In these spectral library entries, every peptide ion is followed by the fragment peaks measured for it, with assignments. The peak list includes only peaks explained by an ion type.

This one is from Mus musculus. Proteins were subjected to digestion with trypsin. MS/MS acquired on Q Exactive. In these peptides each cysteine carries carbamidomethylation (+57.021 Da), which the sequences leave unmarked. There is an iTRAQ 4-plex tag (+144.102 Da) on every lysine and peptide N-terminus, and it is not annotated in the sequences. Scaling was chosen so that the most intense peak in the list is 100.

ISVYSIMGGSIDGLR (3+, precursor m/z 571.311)
m/z 345.224 (I=100.0) "b2"
m/z 774.410 (I=87.1) "y8"
m/z 676.379 (I=73.0) "b5-H2O"
m/z 444.294 (I=38.1) "b3"
m/z 905.451 (I=33.7) "y9"
m/z 694.389 (I=32.8) "b5"
m/z 607.357 (I=28.3) "b4"
m/z 717.389 (I=20.7) "y7"
m/z 175.119 (I=19.1) "y1"
m/z 789.463 (I=18.1) "b6-H2O"
m/z 460.251 (I=17.8) "y4"
m/z 104.053 (I=16.7) "immonium M"
m/z 136.076 (I=12.1) "immonium Y"
m/z 416.299 (I=11.3) "a3"
m/z 426.283 (I=11.0) "b3-H2O"
m/z 145.109 (I=9.5) "whole tag"
m/z 573.335 (I=8.7) "y5"
m/z 258.193 (I=8.6) "b1"
m/z 660.367 (I=7.9) "y6"
m/z 579.363 (I=7.5) "a4"
m/z 756.401 (I=5.5) "y8-H2O"
m/z 158.092 (I=5.0) "y1-NH3"
m/z 443.224 (I=4.0) "y4-NH3"
m/z 317.230 (I=3.8) "a2"
m/z 327.215 (I=3.6) "b2-H2O"
m/z 666.395 (I=3.5) "a5"
m/z 807.473 (I=3.3) "b6"
Probability: 0.99

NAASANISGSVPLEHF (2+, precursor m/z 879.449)
m/z 673.339 (I=100.0) "b6"
m/z 303.145 (I=94.3) "y2"
m/z 110.071 (I=81.1) "immonium H"
m/z 401.226 (I=52.0) "b3"
m/z 642.325 (I=49.4) "y5"
m/z 786.423 (I=38.7) "b7"
m/z 267.108 (I=35.1) "EH internal"
m/z 330.189 (I=32.8) "b2"
m/z 259.152 (I=32.7) "b1"
m/z 488.258 (I=31.7) "b4"
m/z 249.098 (I=29.0) "EH-H2O internal"
m/z 559.296 (I=28.4) "b5"
m/z 470.248 (I=27.2) "b4-H2O"
m/z 541.285 (I=25.8) "b5-H2O"
m/z 340.186 (I=23.7) "PLE internal"
m/z 285.134 (I=23.6) "y2-H2O"
m/z 999.498 (I=23.0) "b10-H2O"
m/z 477.246 (I=22.0) "PLEH internal"
m/z 183.149 (I=21.5) "PL-CO internal"
m/z 145.108 (I=21.2) "whole tag"
m/z 211.144 (I=21.0) "PL internal"
m/z 432.187 (I=17.4) "y3"
m/z 414.177 (I=16.9) "y3-H2O"
m/z 373.232 (I=13.3) "a3"
m/z 1098.567 (I=10.9) "b11-H2O"
m/z 1017.508 (I=10.1) "b10"
m/z 873.456 (I=9.5) "b8"
m/z 645.343 (I=9.3) "a6"
m/z 302.194 (I=9.0) "a2"
Probability: 0.99

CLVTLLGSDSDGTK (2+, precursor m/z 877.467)
m/z 291.215 (I=100.0) "y1"
m/z 145.108 (I=58.5) "whole tag"
m/z 449.285 (I=49.8) "y3"
m/z 600.331 (I=37.5) "b4-H2O"
m/z 305.140 (I=32.8) "b1"
m/z 418.225 (I=28.8) "b2"
m/z 277.145 (I=25.9) "a1"
m/z 910.422 (I=18.4) "y8"
m/z 651.345 (I=17.7) "y5"
m/z 517.292 (I=17.3) "b3"
m/z 392.262 (I=16.6) "y2"
m/z 618.338 (I=14.8) "b4"
m/z 564.311 (I=13.9) "y4"
m/z 713.409 (I=11.8) "b5-H2O"
m/z 1237.646 (I=11.5) "y11"
Probability: 0.99

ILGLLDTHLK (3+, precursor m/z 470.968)
m/z 404.299 (I=100.0) "y2"
m/z 291.215 (I=66.9) "y1"
m/z 110.071 (I=42.4) "immonium H"
m/z 428.299 (I=38.6) "b3"
m/z 271.182 (I=36.8) "y3^2"
m/z 541.382 (I=32.4) "b4"
m/z 145.109 (I=23.8) "whole tag"
m/z 769.495 (I=23.0) "b6"
m/z 513.388 (I=18.7) "a4"
m/z 321.706 (I=15.4) "y4^2"
m/z 239.114 (I=14.8) "TH internal"
m/z 258.193 (I=14.4) "b1"
m/z 642.406 (I=10.9) "y4"
m/z 284.197 (I=9.5) "LGL internal"
m/z 757.433 (I=9.4) "y5"
m/z 230.198 (I=7.5) "a1"
m/z 654.468 (I=7.3) "b5"
m/z 870.524 (I=6.4) "y6"
m/z 371.277 (I=6.2) "b2"
m/z 223.155 (I=5.0) "HL-CO internal"
m/z 852.529 (I=4.8) "b7-H2O"
m/z 251.150 (I=4.5) "HL internal"
m/z 379.220 (I=4.3) "y5^2"
m/z 520.815 (I=3.8) "y8^2"
m/z 1040.623 (I=3.8) "y8"
m/z 435.761 (I=3.6) "y6^2"
m/z 211.119 (I=3.4) "TH-CO internal"
m/z 171.113 (I=3.0) "LG internal"
m/z 352.198 (I=3.0) "THL internal"
m/z 354.141 (I=3.0) "DTH internal"
Probability: 0.99

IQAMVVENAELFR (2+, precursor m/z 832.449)
m/z 145.108 (I=100.0) "whole tag"
m/z 457.289 (I=78.1) "b3"
m/z 175.119 (I=71.0) "y1"
m/z 1406.710 (I=47.3) "y12"
m/z 977.507 (I=45.7) "y8"
m/z 386.252 (I=45.2) "b2"
m/z 120.081 (I=44.9) "immonium F"
m/z 1076.574 (I=40.1) "y9"
m/z 1278.653 (I=39.9) "y11"
m/z 1207.611 (I=39.8) "y10"
m/z 258.193 (I=39.4) "b1"
m/z 588.329 (I=37.4) "b4"
m/z 749.395 (I=31.8) "y6"
m/z 435.270 (I=26.2) "y3"
m/z 687.398 (I=23.3) "b5"
m/z 878.437 (I=22.3) "y7"
m/z 230.198 (I=21.5) "a1"
m/z 1389.681 (I=20.5) "y12-NH3"
m/z 158.092 (I=18.1) "y1-NH3"
m/z 305.160 (I=12.8) "y2-NH3"
m/z 315.130 (I=12.5) "ENA internal"
Probability: 0.99